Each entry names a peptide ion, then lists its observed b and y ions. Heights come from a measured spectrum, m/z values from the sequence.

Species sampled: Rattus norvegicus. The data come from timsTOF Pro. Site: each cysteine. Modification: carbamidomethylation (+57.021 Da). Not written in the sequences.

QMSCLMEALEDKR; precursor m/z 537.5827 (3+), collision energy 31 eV
303.214(878) [y2]
418.241(338) [y3]
496.247(371) [y8++]
507.169(331) [b4]
547.283(459) [y4]
620.253(412) [b5]
632.805(709) [y10++]
660.367(391) [y5]
676.321(709) [y11++]
731.405(999) [y6]
741.841(317) [y12++]
751.294(81) [b6]
860.447(425) [y7]
991.488(526) [y8]
1104.572(385) [y9]

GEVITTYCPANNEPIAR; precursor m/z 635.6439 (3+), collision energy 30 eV
286.140(588) [b3]
399.224(529) [b4]
407.214(405) [y7++]
456.293(490) [y4]
491.259(372) [y9++]
500.271(300) [b5]
571.275(999) [y10++]
585.336(490) [y5]
601.319(594) [b6]
652.806(464) [y11++]
699.378(438) [y6]
753.854(627) [y13++]
813.421(144) [y7]
859.930(600) [y15++]
924.413(281) [b8]
981.511(346) [y9]

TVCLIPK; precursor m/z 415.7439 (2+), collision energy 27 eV
201.123(261) [b2]
244.166(698) [y2]
357.250(407) [y3]
361.154(517) [b3]
470.334(110) [y4]
474.238(356) [b4]
630.364(999) [y5]
729.433(211) [y6]

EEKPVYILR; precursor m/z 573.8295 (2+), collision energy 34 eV
564.350(694) [y4]
583.309(564) [b5]
663.419(572) [y5]
760.472(999) [y6]
888.567(389) [y7]
972.540(397) [b8]
1017.609(76) [y8]